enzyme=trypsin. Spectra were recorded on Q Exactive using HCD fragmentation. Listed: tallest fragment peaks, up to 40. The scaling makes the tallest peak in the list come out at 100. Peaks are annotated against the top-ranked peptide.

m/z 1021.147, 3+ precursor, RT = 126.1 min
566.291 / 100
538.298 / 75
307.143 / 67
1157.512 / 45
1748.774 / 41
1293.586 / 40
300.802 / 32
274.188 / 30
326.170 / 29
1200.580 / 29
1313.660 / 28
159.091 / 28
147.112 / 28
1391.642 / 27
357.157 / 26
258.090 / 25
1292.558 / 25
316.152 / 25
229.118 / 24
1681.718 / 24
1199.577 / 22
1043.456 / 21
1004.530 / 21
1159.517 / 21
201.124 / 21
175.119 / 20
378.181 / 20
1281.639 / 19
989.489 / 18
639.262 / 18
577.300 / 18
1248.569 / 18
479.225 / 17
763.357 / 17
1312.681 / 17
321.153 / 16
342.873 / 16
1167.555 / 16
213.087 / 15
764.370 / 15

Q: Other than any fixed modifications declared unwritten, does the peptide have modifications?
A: Yes, record carbamidomethylation on C22 and carbamidomethylation on C25.

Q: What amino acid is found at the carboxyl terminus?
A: Lysine, i.e. K.

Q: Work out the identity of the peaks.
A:
147.11: y1 +K
307.14: y2 +C(+57.02)
378.18: y3 +A
479.23: y4 +T
639.26: y5 +C(+57.02)
1043.46: y9
1157.51: y10 +N
1681.72: y14
1248.57: y21^2
229.12: b2 +LD
316.15: b3 +S
566.29: b5 +LH
1004.53: b9
1281.64: b11 +YN
201.12: a2
538.30: a5
213.09: internal PD
326.17: internal PDL
159.09: W immonium

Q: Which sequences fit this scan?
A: LDSLHPDLIYNVSWNHNGSLFC(+57.02)TAC(+57.02)K [99%]

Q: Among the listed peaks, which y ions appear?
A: y1, y2, y3, y4, y5, y9, y10, y14 and y21.

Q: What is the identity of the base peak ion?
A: m/z 566.291 represents b5, namely the first 5 residues (LDSLH), charge 1+.

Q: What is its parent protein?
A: Coronin-1B (Coro1b, O89046), residues 171 to 196.